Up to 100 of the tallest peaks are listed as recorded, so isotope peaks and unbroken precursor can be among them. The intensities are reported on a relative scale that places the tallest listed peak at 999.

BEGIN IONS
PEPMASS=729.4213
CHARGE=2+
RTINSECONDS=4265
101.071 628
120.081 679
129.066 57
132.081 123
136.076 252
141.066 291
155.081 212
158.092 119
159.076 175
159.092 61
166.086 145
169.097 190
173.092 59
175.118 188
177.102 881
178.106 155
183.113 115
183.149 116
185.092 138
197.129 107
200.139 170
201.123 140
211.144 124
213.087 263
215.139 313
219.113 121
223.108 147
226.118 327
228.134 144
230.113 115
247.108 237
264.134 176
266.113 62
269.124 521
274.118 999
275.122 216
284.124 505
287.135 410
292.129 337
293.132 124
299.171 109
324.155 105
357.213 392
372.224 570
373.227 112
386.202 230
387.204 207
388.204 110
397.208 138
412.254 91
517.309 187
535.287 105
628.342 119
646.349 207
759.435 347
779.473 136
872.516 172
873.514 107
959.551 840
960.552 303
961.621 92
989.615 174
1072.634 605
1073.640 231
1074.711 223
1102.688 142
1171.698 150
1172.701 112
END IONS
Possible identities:
  GTQVISLLEQLTR, confident
Modified residues: none; Elemental formula: C63H112N18O21; Precursor mass error: +2.1 ppm; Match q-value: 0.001; From protein: Ribosome-binding factor A (rbfA, Q31RD2); Location: 104-116; Protein's organism: Synechococcus elongatus; Neutral mass: 1456.828 Da
What each peak is:
959.551: y8+
101.071: imm. Q
1072.634: y9+
372.224: y3-NH3+
269.124: b3-H2O+
287.135: b3+
759.435: y6+
960.552: y8+ isotope
141.066: b2-H2O+
1073.640: y9+ isotope
386.202: b4+
646.349: y5+
175.118: y1+
517.309: y4+
159.076: b2+
872.516: y7+
1171.698: y10+
628.342: y5-H2O+
158.092: y1-NH3+
1172.701: y10+ isotope
373.227: y3-NH3+ isotope
873.514: y7+ isotope

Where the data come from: The sample was obtained from Synechococcus elongatus PCC 7942 = FACHB-805. Conditions of this sample: strain: PCC 7942; material: isolated thylakoid membranes; genotype: wild type; medium: BG11; treatment: growth light (40 µmol photons m-2 s-1); time: 14 days. The proteins underwent trypsin digestion. Run on Q Exactive.